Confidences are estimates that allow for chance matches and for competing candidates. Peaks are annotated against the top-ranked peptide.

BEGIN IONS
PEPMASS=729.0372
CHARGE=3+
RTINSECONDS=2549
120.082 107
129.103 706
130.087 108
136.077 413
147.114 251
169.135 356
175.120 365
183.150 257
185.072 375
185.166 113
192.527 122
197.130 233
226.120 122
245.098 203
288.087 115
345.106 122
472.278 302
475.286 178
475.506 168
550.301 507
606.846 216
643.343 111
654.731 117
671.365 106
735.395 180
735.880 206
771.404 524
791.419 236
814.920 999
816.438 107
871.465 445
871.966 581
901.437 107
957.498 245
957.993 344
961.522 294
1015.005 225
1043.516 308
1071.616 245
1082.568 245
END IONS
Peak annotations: y1 (175.120), y9(2+) (550.301), y10(2+) (606.846), y11(2+) (671.365), y13(2+) (771.404), y14(2+) (814.920), y15(2+) (871.465), y17(2+) (957.498), y18(2+) (1015.005), y19(2+) (1043.516), y9-17 (1082.568), a2 (129.103), internal DGD (288.087), internal GDGD (345.106), y15(2+) iso1 (871.966), y17(2+) iso1 (957.993)
ID: VGDGDLSAEEIPENEVSLRR
ID confidence: 99%
Not ruled out: n/a
Theoretical neutral mass: 2184.0659 Da
Error: +10.9 ppm
Matched intensity: 55%
Cleavages seen: 10 of 19
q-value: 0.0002

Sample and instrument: Material from Homo sapiens was analysed. Experimental condition: strain: HEK293T; material: cells; treatment: untreated; extract: tandem affinity purification (streptavidin and S-protein beads). Digest: trypsin. The mass spectrometer used was Q Exactive, with HCD as the fragmentation method.